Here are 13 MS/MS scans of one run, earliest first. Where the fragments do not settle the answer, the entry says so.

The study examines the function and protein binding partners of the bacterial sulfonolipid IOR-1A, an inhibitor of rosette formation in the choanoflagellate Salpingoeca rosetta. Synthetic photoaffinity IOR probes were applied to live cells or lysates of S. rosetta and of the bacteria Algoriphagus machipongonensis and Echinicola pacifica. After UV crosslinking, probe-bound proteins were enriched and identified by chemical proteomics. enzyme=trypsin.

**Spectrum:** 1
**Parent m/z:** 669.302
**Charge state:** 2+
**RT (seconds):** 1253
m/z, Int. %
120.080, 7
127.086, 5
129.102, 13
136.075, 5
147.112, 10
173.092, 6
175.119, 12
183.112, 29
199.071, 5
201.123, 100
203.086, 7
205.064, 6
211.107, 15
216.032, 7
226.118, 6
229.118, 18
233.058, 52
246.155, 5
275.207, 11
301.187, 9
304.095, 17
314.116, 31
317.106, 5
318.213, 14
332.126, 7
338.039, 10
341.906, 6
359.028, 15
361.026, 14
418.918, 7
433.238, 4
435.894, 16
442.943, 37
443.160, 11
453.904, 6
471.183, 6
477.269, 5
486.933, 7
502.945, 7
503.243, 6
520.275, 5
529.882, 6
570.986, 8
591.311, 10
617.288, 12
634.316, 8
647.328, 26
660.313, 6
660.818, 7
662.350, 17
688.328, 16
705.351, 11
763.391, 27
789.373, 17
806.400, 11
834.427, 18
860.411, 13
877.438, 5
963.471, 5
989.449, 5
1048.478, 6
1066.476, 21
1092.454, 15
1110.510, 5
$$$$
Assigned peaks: 201.123 -> a2; 233.058 -> int(CE); 314.116 -> b3-H2O; 229.118 -> b2; 789.373 -> y7-NH3; 304.095 -> int(CEA); 688.328 -> y6-NH3; 1092.454 -> y10-NH3; 211.107 -> b2-H2O; 318.213 -> y2; 860.411 -> y8-NH3; 129.102 -> y1-H2O; 617.288 -> y5-NH3; 806.400 -> y7; 443.160 -> b4-H2O; 705.351 -> y6; 147.112 -> y1; 301.187 -> y2-NH3; 634.316 -> y5; 203.086 -> int(VC); 332.126 -> b3; 205.064 -> int(CE-CO); 503.243 -> y4-NH3; 173.092 -> int(AT); 877.438 -> y8; 989.449 -> y9-NH3; 317.106 -> int(NSD); 520.275 -> y4; 433.238 -> y3
Top hit: EVCEATANSDK[+43.0058]K
Reliability: 0.40

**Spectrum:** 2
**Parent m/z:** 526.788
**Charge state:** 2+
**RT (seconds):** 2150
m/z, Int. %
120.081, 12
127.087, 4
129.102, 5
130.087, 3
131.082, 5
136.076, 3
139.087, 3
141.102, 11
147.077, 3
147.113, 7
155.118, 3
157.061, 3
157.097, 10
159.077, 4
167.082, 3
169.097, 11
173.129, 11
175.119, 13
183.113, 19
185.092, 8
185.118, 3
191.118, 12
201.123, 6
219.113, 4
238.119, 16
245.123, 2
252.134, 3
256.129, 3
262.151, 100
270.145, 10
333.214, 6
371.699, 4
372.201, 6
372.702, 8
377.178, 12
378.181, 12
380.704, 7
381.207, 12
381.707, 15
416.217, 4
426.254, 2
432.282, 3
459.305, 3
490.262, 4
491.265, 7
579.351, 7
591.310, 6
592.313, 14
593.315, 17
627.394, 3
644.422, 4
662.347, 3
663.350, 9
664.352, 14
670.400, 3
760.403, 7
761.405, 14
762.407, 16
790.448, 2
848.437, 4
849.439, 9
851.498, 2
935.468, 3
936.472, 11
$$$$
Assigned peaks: 120.081 -> imm(F); 147.113 -> y1; 579.351 -> y5; 333.214 -> y3; 131.082 -> a2; 129.102 -> y1-H2O; 159.077 -> b2; 432.282 -> y4; 130.087 -> y1-NH3; 790.448 -> y7-NH3
Top hit: ASSGK[+43.0058]FVSVK
Reliability: 0.35

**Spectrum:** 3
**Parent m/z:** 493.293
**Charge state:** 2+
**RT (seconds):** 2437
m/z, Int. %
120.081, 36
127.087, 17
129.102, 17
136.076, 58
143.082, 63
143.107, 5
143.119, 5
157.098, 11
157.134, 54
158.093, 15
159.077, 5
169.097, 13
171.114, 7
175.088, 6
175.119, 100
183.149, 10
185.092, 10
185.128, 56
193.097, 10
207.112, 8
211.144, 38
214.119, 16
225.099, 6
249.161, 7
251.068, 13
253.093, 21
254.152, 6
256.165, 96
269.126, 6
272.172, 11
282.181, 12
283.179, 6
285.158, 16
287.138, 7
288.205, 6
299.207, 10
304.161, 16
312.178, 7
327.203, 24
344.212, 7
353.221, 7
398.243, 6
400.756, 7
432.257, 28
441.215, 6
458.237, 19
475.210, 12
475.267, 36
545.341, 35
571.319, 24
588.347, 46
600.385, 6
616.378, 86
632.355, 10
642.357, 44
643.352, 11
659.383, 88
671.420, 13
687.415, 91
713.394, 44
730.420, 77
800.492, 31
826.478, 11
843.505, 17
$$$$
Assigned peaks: 175.119 -> y1; 256.165 -> b3; 659.383 -> y5; 730.420 -> y6; 143.082 -> b2; 185.128 -> int(AL); 157.134 -> int(AL-CO); 588.347 -> y4; 713.394 -> y6-NH3; 642.357 -> y5-NH3; 475.267 -> y3; 327.203 -> b4; 571.319 -> y4-NH3; 458.237 -> y3-NH3; 843.505 -> y7; 304.161 -> y2; 158.093 -> y1-NH3; 826.478 -> y7-NH3; 299.207 -> a4; 287.138 -> y2-NH3; 398.243 -> b5
Top hit: AALAAIK[+43.0058]ER
Reliability: 0.90
PTMs: carbamylation on K7
Elemental formula: C42H76N14O13
Explained intensity: 53%
Protein: asparagine--tRNA ligase (PTSG_08758, F2UKL7)
Taxon: Salpingoeca rosetta
Stretches of unproven order: none

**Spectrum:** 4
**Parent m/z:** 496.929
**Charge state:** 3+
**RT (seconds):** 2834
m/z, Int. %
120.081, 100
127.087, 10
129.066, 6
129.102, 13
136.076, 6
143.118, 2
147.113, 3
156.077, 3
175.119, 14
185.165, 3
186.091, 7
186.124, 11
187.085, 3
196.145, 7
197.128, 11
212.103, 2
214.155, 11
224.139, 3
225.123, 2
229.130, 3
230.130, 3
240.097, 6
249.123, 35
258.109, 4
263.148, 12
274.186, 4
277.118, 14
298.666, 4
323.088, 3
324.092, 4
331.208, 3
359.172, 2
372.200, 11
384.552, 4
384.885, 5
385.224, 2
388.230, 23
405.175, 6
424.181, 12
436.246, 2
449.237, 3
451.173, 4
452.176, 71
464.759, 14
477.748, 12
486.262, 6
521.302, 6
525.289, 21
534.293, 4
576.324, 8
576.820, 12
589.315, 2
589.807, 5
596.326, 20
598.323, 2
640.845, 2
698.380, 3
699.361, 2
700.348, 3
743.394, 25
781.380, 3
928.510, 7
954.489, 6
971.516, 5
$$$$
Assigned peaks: 120.081 -> imm(F); 249.123 -> a2; 743.394 -> y7; 388.230 -> y4; 525.289 -> y5; 596.326 -> y6; 277.118 -> b2; 175.119 -> y1; 263.148 -> y5++; 477.748 -> y9-NH3++; 372.200 -> y7++; 954.489 -> y9-NH3; 240.097 -> int(EQ-H2O); 405.175 -> b3; 486.262 -> y9++; 971.516 -> y9; 298.666 -> y6++; 274.186 -> y2; 258.109 -> int(EQ); 534.293 -> y10-NH3++; 229.130 -> int(GK[+43.0058]); 449.237 -> y8-NH3++; 331.208 -> y3; 598.323 -> y11-NH3++
Top hit: FEQIGK[+43.0058]FAHGGVR
Reliability: 0.85
PTMs: carbamylation on K6
Elemental formula: C67H101N21O18
Explained intensity: 55%
Protein: Eukaryotic translation initiation factor 3 subunit B (PTSG_00926, F2TXW4)
Taxon: Salpingoeca rosetta
Stretches of unproven order: F1-E2, G5-K6

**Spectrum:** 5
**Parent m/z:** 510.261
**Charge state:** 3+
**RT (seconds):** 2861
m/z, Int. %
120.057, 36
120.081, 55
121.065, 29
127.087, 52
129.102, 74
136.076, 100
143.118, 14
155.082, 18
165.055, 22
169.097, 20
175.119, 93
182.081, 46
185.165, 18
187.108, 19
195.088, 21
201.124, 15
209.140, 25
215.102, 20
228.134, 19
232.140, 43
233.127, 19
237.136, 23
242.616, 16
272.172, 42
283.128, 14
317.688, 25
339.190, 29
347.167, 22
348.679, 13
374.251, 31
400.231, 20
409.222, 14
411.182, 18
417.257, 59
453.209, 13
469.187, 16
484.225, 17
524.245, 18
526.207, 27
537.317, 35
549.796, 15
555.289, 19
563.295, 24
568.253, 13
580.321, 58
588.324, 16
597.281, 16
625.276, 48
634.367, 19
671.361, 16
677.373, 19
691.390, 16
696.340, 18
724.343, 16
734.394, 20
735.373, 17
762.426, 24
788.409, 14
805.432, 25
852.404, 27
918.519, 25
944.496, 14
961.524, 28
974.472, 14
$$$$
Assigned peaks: 136.076 -> imm(Y); 175.119 -> y1; 417.257 -> y3; 580.321 -> y4; 625.276 -> b6; 339.190 -> y5++; 961.524 -> y9; 852.404 -> b9; 805.432 -> y7; 563.295 -> y4-NH3; 400.231 -> y3-NH3; 734.394 -> y6; 215.102 -> b2; 677.373 -> y5; 228.134 -> int(GVA); 187.108 -> a2; 411.182 -> int(CLHG); 597.281 -> a6; 724.343 -> b7; 469.187 -> int(DCLH); 549.796 -> y10++; 944.496 -> y9-NH3; 788.409 -> y7-NH3; 568.253 -> b5
Top hit: VDCLHGVAGPYAK[+43.0058]R
Reliability: 0.40

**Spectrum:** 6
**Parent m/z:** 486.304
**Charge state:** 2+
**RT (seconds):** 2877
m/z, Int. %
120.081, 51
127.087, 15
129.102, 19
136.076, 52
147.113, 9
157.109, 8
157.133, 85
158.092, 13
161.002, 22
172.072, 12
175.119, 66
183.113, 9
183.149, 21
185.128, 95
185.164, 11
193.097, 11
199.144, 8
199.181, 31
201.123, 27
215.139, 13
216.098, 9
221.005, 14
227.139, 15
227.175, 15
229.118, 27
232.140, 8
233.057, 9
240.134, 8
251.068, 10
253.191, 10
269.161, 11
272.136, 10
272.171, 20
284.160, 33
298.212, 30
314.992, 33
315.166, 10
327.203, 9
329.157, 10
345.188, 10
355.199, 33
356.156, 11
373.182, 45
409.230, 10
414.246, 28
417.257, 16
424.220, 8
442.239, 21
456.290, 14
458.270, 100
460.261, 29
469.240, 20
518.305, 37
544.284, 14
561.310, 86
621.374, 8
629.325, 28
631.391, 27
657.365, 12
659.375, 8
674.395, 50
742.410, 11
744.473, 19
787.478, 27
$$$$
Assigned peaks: 185.128 -> b2; 561.310 -> y5; 157.133 -> a2; 175.119 -> y1; 674.395 -> y6; 298.212 -> b3; 460.261 -> y4; 787.478 -> y7; 544.284 -> y5-NH3; 158.092 -> y1-NH3; 657.365 -> y6-NH3; 232.140 -> y2; 157.109 -> y1-H2O
Top hit: ALLLTGK[+43.0058]GR
Reliability: 0.85
PTMs: carbamylation on K7
Elemental formula: C42H78N14O12
Explained intensity: 34%
Protein: UBA domain-containing protein (PTSG_01918, F2TZC1)
Taxon: Salpingoeca rosetta
Stretches of unproven order: A1-L2, G6-K7

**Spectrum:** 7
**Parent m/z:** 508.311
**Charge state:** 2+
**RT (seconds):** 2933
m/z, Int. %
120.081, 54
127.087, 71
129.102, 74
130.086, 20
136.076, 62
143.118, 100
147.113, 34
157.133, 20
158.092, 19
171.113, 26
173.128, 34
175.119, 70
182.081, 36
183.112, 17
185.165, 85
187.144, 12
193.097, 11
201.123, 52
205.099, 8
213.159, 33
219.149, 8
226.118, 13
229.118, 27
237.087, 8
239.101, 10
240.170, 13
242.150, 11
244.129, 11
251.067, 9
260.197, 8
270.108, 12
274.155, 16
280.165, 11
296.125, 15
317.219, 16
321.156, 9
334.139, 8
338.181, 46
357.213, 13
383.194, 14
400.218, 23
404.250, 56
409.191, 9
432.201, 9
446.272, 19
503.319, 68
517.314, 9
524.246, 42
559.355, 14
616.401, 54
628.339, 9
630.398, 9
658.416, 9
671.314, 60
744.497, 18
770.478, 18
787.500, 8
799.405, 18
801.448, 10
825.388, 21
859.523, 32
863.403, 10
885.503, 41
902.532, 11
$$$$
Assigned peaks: 129.102 -> y1-H2O; 503.319 -> y5; 404.250 -> y4; 616.401 -> y6; 201.123 -> a2; 885.503 -> y8-NH3; 147.113 -> y1; 229.118 -> b2; 400.218 -> b3; 130.086 -> y1-NH3; 770.478 -> y7-NH3; 317.219 -> y3; 383.194 -> b3-NH3; 226.118 -> int(VSG-H2O); 357.213 -> int(IVSG); 902.532 -> y8; 244.129 -> int(VSG); 787.500 -> y7; 260.197 -> y2
Top hit: IDK[+43.0058]IVSGIK
Reliability: 0.90
PTMs: carbamylation on K3
Elemental formula: C45H82N12O14
Explained intensity: 33%
Protein: T-complex protein 1 subunit gamma (PTSG_06459, F2UFV4)
Taxon: Salpingoeca rosetta
Stretches of unproven order: none

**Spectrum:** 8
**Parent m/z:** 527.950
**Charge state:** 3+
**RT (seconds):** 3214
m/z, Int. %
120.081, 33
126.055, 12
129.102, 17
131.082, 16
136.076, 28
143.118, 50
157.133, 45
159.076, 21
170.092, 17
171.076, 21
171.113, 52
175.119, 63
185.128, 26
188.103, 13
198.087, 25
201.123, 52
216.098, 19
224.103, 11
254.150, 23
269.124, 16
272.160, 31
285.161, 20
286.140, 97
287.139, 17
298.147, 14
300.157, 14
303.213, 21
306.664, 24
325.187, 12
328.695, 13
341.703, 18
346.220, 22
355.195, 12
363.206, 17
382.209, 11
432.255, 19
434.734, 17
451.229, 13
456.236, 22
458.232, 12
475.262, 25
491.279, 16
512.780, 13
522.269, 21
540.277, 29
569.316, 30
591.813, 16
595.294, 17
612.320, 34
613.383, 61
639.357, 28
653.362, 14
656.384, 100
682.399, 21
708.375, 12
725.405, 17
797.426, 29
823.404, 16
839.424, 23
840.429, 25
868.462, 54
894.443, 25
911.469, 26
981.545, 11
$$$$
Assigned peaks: 175.119 -> y1; 612.320 -> y4; 272.160 -> int(SAL); 540.277 -> b6-H2O; 639.357 -> y11-H2O++; 911.469 -> y7; 198.087 -> b2-H2O; 840.429 -> y6; 894.443 -> y7-NH3; 475.262 -> y3; 306.664 -> y4++; 254.150 -> int(SAL-H2O); 839.424 -> b9-H2O; 456.236 -> y7++; 346.220 -> y2; 522.269 -> parent-NH3+++; 216.098 -> b2; 595.294 -> y4-NH3; 725.405 -> y5; 363.206 -> y5++; 591.813 -> y10++; 823.404 -> y6-NH3; 269.124 -> b3-H2O; 300.157 -> int(IAD); 653.362 -> b7-H2O; 188.103 -> a2; 512.780 -> y8++; 458.232 -> y3-NH3; 708.375 -> y5-NH3; 382.209 -> b4-H2O
Top hit: QSALSAIADLHEK[+43.0058]R
Reliability: 0.85
PTMs: carbamylation on K13
Elemental formula: C66H112N22O23
Explained intensity: 40%
Protein: Napor protein short isoform (PTSG_00318, F2TW53)
Taxon: Salpingoeca rosetta
Stretches of unproven order: Q1-S2, A3-L4, S5-A6

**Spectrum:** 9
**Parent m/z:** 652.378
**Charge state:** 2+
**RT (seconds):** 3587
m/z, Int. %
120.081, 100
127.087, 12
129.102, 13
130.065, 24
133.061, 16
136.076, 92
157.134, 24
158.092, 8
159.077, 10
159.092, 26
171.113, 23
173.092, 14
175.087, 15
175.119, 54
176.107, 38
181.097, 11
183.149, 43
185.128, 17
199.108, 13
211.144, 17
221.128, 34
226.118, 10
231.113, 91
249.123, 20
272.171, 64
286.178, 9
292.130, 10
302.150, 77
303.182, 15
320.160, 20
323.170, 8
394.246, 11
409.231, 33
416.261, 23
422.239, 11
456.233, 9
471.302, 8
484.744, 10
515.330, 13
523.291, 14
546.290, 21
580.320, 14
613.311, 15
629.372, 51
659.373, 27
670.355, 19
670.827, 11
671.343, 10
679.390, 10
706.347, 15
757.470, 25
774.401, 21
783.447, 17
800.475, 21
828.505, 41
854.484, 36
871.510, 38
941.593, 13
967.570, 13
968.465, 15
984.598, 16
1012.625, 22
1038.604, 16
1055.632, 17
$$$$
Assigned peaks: 120.081 -> imm(F); 231.113 -> b2-H2O; 302.150 -> b3-H2O; 175.119 -> y1; 629.372 -> y5; 871.510 -> y7; 854.484 -> y7-NH3; 221.128 -> a2; 157.134 -> int(AL-CO); 416.261 -> y3; 800.475 -> y6; 249.123 -> b2; 320.160 -> b3; 185.128 -> int(AL); 783.447 -> y6-NH3; 1055.632 -> y9; 1038.604 -> y9-NH3; 984.598 -> y8; 173.092 -> int(TA); 515.330 -> y4; 967.570 -> y8-NH3; 286.178 -> int(TAL); 158.092 -> y1-NH3
Top hit: FTALAK[+43.0058]NVLQR
Reliability: 0.90
PTMs: carbamylation on K6
Elemental formula: C58H98N18O16
Explained intensity: 47%
Stretches of unproven order: F1-T2, L9-Q10

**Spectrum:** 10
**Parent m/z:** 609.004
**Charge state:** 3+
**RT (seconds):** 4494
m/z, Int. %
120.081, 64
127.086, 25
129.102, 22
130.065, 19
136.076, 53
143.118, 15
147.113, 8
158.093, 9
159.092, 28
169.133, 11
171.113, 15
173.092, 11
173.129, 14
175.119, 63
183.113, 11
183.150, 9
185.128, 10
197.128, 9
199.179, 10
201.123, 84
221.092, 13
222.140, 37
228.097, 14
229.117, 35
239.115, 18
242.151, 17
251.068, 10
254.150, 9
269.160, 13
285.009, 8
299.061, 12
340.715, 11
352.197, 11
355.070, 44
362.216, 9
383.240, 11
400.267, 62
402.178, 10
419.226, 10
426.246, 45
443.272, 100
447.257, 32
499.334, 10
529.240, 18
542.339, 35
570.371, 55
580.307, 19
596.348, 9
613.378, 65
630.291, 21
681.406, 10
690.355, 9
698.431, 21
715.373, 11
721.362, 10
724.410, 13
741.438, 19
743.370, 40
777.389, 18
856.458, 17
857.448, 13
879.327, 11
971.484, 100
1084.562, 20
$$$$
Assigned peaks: 443.272 -> y3; 971.484 -> b8; 201.123 -> a2; 613.378 -> y5; 175.119 -> y1; 136.076 -> imm(Y); 426.246 -> y3-NH3; 743.370 -> b6; 222.140 -> y3++; 542.339 -> y4; 229.117 -> b2; 1084.562 -> b9; 741.438 -> y6; 580.307 -> b5; 529.240 -> int(HYLD); 239.115 -> int(TH); 856.458 -> b7; 242.151 -> int(IQ); 143.118 -> int(AV-CO); 171.113 -> int(AV); 724.410 -> y6-NH3; 269.160 -> int(PK[+43.0058]); 352.197 -> int(LTH); 169.133 -> int(VP-CO); 715.373 -> a6; 402.178 -> int(THY); 158.093 -> y1-NH3; 596.348 -> y5-NH3; 197.128 -> int(VP)
Top hit: DLLTHYLDIQAVPK[+43.0058]R
Reliability: 0.90
PTMs: carbamylation on K14
Elemental formula: C82H133N23O24
Explained intensity: 58%
Protein: NADPH dependent diflavin oxidoreductase 1 (PTSG_07406, F2UIL7)
Taxon: Salpingoeca rosetta
Stretches of unproven order: D1-L2, L3-H5, P13-K14

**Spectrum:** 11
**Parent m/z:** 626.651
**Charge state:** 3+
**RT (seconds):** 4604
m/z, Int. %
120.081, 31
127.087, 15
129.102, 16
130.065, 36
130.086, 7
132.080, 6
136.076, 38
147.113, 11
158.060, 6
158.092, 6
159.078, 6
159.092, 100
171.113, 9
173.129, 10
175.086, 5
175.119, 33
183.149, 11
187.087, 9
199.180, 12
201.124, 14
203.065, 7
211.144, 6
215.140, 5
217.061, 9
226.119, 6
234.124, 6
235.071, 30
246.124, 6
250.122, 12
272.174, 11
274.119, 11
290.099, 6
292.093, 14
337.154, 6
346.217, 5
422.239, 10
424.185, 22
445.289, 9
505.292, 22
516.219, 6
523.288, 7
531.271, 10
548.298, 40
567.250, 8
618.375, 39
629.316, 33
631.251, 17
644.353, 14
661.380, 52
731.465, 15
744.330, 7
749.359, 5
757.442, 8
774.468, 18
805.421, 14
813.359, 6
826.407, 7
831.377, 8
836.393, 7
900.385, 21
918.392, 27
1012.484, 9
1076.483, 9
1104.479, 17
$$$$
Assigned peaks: 159.092 -> imm(W); 661.380 -> y5; 548.298 -> y4; 175.119 -> y1; 918.392 -> b8; 900.385 -> b8-H2O; 774.468 -> y6; 631.251 -> b5; 1104.479 -> b9; 644.353 -> y5-NH3; 201.124 -> int(LS); 274.119 -> int(SW); 173.129 -> int(LS-CO); 531.271 -> y4-NH3; 445.289 -> y3; 1076.483 -> a9; 757.442 -> y6-NH3; 567.250 -> b5-CH4SO; 831.377 -> b7; 744.330 -> b6; 246.124 -> int(SW-CO); 813.359 -> b7-H2O; 158.092 -> y1-NH3; 516.219 -> b4; 346.217 -> y2
Top hit: M[+15.9949]RPDDLSSWLICVK[+43.0058]R
Reliability: 0.40

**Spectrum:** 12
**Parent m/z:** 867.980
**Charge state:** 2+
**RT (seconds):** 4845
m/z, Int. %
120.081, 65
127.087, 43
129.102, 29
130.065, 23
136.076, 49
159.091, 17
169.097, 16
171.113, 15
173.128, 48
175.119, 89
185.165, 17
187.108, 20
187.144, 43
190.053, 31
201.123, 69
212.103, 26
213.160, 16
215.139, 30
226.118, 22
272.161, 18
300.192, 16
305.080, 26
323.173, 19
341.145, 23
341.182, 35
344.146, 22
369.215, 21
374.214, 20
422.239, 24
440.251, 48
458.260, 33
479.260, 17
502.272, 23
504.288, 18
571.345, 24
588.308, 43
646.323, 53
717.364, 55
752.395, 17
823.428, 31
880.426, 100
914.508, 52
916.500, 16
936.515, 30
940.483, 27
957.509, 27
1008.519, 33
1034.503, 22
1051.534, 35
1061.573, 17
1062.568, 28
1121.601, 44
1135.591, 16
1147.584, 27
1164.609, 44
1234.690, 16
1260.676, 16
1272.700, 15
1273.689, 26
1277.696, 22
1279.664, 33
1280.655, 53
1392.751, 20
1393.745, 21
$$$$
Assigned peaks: 880.426 -> y9; 175.119 -> y1; 201.123 -> b2; 717.364 -> y8; 646.323 -> y7; 136.076 -> imm(Y); 440.251 -> b5-H2O; 173.128 -> a2; 1164.609 -> y11; 1051.534 -> y10; 458.260 -> b5; 1147.584 -> y11-NH3; 1273.689 -> b13-NH3; 571.345 -> b6; 502.272 -> y5; 1277.696 -> y12; 1034.503 -> y10-NH3; 369.215 -> b4-H2O; 187.108 -> int(VS); 374.214 -> y3; 272.161 -> int(SAI); 185.165 -> int(LV-CO); 1260.676 -> y12-NH3; 213.160 -> int(LV); 169.097 -> int(VS-H2O); 300.192 -> b3; 1272.700 -> b13-H2O
Top hit: SLVSAIIK[+43.0058]YAGSGAAQR
Reliability: 0.90
PTMs: carbamylation on K8
Elemental formula: C75H127N23O24
Explained intensity: 47%
Protein: Vacuolar protein sorting-associated protein 45 (PTSG_00838, F2TXM2)
Taxon: Salpingoeca rosetta
Stretches of unproven order: S1-L2, S4-A5, G11-S12, G13-A14, A15-Q16

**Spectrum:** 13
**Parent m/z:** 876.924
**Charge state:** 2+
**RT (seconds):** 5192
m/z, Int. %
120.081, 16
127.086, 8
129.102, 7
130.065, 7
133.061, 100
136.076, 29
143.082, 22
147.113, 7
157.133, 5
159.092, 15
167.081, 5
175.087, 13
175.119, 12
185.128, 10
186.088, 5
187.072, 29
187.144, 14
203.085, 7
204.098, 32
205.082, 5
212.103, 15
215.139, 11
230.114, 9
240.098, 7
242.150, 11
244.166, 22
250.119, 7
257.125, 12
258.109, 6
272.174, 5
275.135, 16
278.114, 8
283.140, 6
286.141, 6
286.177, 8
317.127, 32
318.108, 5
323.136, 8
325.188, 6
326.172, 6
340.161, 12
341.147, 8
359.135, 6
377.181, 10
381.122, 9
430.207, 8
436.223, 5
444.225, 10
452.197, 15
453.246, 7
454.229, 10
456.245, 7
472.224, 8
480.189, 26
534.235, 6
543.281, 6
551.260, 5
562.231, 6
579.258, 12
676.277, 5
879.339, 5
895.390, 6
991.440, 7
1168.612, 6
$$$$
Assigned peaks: 133.061 -> y1; 204.098 -> y2; 317.127 -> b3; 136.076 -> imm(Y); 187.072 -> y2-NH3; 480.189 -> b4; 143.082 -> int(AA); 275.135 -> y3; 159.092 -> imm(W); 452.197 -> a4; 212.103 -> int(QT-H2O); 187.144 -> int(TI-CO); 175.087 -> a2; 257.125 -> y3-H2O; 579.258 -> b5; 242.150 -> int(IQ); 215.139 -> int(TI); 377.181 -> int(NYV); 444.225 -> int(W[+15.9949]IQ); 185.128 -> int(IA); 381.122 -> int(CNY); 230.114 -> int(QT); 278.114 -> int(NY); 430.207 -> int(NW[+15.9949]I); 286.177 -> int(TIA); 203.085 -> b2; 991.440 -> b8-NH3; 250.119 -> int(NY-CO); 895.390 -> b7; 562.231 -> b5-NH3; 258.109 -> y3-NH3; 186.088 -> y2-H2O; 676.277 -> b6-NH3; 157.133 -> int(IA-CO)
Top hit: VCNYVNW[+15.9949]IQQTIAAN
Reliability: 0.40